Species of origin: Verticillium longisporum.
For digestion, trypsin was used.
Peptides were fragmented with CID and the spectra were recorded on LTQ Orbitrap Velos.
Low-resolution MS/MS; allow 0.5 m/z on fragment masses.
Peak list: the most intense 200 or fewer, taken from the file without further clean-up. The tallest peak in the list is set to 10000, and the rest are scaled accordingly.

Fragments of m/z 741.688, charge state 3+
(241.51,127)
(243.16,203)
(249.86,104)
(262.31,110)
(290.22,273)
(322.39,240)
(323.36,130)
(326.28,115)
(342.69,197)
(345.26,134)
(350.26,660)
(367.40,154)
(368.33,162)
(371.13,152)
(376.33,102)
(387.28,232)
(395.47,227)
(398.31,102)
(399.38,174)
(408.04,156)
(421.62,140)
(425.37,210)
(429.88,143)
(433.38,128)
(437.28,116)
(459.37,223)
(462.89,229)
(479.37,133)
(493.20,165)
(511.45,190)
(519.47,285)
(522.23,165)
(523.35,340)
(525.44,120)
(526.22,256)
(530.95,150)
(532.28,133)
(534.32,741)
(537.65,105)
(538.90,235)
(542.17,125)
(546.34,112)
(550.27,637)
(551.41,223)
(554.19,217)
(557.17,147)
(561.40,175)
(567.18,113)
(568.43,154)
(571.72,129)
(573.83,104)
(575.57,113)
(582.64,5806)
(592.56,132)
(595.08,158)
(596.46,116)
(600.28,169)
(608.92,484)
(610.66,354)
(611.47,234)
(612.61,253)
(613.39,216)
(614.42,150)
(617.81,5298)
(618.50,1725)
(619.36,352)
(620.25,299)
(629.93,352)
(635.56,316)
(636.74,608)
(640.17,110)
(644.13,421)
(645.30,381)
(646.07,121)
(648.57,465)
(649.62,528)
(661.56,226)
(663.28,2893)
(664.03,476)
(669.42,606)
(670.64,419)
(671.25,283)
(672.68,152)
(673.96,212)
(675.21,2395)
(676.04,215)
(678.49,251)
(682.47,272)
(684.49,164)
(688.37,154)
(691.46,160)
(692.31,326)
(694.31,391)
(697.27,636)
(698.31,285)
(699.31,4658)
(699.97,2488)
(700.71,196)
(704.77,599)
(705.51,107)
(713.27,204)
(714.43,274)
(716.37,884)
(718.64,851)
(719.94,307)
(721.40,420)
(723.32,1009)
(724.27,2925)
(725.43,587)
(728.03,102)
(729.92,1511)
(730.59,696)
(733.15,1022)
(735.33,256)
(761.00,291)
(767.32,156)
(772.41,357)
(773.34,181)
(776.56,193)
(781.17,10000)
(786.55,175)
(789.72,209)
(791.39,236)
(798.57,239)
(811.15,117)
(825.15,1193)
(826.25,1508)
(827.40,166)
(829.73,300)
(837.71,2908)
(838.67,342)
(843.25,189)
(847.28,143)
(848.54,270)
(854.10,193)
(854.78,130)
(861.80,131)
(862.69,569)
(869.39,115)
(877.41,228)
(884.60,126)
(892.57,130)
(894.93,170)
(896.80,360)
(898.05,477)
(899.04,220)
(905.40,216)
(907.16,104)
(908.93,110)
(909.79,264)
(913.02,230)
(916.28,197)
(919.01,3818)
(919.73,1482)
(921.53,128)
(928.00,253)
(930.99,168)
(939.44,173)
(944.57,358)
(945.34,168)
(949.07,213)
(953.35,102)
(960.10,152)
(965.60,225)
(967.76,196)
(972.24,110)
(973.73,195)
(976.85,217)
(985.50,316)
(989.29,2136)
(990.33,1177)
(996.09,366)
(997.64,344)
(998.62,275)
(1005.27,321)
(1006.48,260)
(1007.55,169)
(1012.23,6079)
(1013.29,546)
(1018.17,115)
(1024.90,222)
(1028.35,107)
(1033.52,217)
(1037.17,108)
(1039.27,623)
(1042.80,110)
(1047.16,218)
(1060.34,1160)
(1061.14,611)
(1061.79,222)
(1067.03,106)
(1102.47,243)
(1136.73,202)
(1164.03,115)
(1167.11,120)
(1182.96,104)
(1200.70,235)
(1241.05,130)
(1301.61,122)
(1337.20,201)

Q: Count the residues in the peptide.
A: A total of 19 residues.

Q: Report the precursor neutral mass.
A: By the relation M = (m/z − 1.00728) × 3, M is 2222.042 Da.

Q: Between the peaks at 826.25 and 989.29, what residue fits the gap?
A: That is a gap of 163.04, so it matches tyrosine (Y) (residue mass 163.06).

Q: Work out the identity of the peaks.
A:
781.17 → y14²⁺
1012.23 → y17²⁺
582.64 → y11²⁺
617.81 → y12²⁺
699.31 → y7
919.01 → y16²⁺
837.71 → y15²⁺
663.28 → b5
675.21 → y17³⁺
989.29 → b7
826.25 → b6
990.33 → b7+i
1060.34 → b8
1024.90 → b18²⁺
827.40 → b6+i

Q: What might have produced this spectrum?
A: AEWYIYYAPHDDPGGISLR
P(correct): 0.99

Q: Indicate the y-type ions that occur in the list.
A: y7, y11, y12, y14, y15, y16 and y17.

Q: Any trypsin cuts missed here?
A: No site was missed.

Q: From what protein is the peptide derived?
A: Glycosyl hydrolase family 32 N-terminal domain-containing protein (HYQ45_007293, A0A8I3AUM4), residues 88 to 106 (shared; other genes: 1).

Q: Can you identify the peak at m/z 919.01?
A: The ion y16²⁺ gives the peak at m/z 919.01; it corresponds to the last 16 residues (YIYYAPHDDPGGISLR), charge 2+.